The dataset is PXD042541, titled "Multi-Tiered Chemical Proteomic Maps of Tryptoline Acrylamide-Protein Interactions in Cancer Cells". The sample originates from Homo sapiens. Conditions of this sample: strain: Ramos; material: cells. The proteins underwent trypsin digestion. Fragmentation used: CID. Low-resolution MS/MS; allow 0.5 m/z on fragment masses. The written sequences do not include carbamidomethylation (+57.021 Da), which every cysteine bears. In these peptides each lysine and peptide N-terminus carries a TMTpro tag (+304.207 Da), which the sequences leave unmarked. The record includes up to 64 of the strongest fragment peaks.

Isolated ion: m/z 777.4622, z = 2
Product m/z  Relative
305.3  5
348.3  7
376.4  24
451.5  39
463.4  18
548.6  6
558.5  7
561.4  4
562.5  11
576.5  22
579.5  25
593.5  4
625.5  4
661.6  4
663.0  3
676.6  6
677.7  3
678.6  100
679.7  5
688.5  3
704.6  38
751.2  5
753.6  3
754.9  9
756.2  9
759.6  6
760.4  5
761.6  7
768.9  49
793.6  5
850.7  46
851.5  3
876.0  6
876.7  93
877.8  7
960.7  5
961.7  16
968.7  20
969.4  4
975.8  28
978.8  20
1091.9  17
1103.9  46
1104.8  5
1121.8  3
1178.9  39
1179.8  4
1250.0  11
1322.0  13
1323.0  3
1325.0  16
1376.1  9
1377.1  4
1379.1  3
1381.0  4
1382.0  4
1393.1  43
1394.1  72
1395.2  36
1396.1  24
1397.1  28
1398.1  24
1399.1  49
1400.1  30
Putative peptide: ASLQGDVQK (very strong, 99%)
Mods: only the fixed ones
Explained intensity: 60%
Neutral mass: 1552.910 Da
Peaks accounted for: a1 (348.3) | b1 (376.4) | y1 (451.5) | b2 (463.4) | a3 (548.6) | b3-18 (558.5) | y2-17 (562.5) | b3 (576.5) | y2 (579.5) | y3-17 (661.6) | a4 (676.6) | y3 (678.6) | y3+i (679.7) | b4 (704.6) | b5 (761.6) | precursor-18(2+) (768.9) | y4 (793.6) | y5 (850.7) | y5+i (851.5) | b6 (876.7) | b6+i (877.8) | y6-18 (960.7) | y6-17 (961.7) | b7 (975.8) | y6 (978.8) | y7 (1091.9) | b8 (1103.9) | b8+i (1104.8) | y8 (1178.9) | y8+i (1179.8)